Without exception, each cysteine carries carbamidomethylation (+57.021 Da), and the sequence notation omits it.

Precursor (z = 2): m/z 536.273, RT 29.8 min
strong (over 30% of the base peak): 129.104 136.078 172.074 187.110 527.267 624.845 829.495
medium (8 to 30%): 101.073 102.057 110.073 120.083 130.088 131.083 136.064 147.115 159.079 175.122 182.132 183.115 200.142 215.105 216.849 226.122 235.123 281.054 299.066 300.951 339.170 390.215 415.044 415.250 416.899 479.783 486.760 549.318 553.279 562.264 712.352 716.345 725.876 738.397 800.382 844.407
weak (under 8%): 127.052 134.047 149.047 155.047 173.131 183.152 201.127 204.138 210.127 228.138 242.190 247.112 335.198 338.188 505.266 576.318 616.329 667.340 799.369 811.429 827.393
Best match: QVQYYGTGR, 0.99
Modified residues: none | Bond coverage: 5 of 8 | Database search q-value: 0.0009 | From protein: Small ribosomal subunit protein uS9 (rpsI, A0A1D2KUU8) | Neutral mass: 1070.531 Da | Cleavage: one end was not made by the enzyme | Order not fixed by the main ion series: Q1-V2, G6-G8
Identified fragments:
m/z 175.12: y1 +R
m/z 390.22: y4 +GTG
m/z 553.28: y5 +Y
m/z 716.35: y6 +Y
m/z 844.41: y7 +Q
m/z 228.14: b2 +QV
m/z 210.13: b2-H2O
m/z 338.19: b3-H2O
m/z 339.17: b3-NH3
m/z 101.07: a1
m/z 200.14: a2
m/z 527.27: precursor-H2O 2+
m/z 136.08: Imm-Y

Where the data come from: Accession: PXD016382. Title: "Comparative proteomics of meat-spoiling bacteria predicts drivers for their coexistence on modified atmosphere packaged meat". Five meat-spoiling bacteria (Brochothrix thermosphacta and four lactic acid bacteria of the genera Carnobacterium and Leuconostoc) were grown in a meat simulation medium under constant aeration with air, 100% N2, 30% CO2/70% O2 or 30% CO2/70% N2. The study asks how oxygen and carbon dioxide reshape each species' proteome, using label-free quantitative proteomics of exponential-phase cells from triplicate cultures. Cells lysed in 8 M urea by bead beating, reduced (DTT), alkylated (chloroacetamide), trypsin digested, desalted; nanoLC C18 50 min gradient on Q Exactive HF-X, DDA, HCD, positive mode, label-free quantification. Experimental condition: material: bacterial cells; medium: meat simulation medium; time: exponential growth phase. Enzymatic digestion was performed using trypsin. Peptides were fragmented with HCD and the spectra were recorded on Q Exactive HF-X.